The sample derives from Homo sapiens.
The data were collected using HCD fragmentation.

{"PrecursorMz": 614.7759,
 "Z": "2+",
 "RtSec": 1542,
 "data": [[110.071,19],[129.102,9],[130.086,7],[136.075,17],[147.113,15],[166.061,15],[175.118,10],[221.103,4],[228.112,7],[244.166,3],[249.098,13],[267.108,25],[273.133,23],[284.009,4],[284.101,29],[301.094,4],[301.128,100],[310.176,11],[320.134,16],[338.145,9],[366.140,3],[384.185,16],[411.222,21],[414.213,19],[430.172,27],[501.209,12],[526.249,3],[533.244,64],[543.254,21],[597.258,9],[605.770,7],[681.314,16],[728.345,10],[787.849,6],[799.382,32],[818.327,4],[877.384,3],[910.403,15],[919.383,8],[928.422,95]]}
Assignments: y1 147.113, y2 310.176, y3 411.222, y4 526.249, y6 728.345, y7 799.382, y8 928.422, y9^2 533.244, b2 301.128, b3 430.172, b4 501.209, b7 818.327, b8 919.383, y1-H2O 129.102, y1-NH3 130.086, y8-H2O 910.403, a2 273.133, p-H2O^2 605.770, internal HE-H2O 249.098, internal HE 267.108, internal HEA-H2O 320.134, internal HEA 338.145, Imm-H 110.071, Imm-Y 136.075
Match: YHEATTDTYK
Reliability: 99%
Could also be: nothing close
Calculated mass: 1227.5408 Da | Precursor error: -2.9 ppm | Intensity explained: 77% | Bonds covered: 8 of 9 | Protein: Transmembrane protein 70, mitochondrial (TMEM70, Q9BUB7) | Location: 171-180 | Species: Homo sapiens | Measured neutral mass: 1227.537 Da | Order taken from the database: none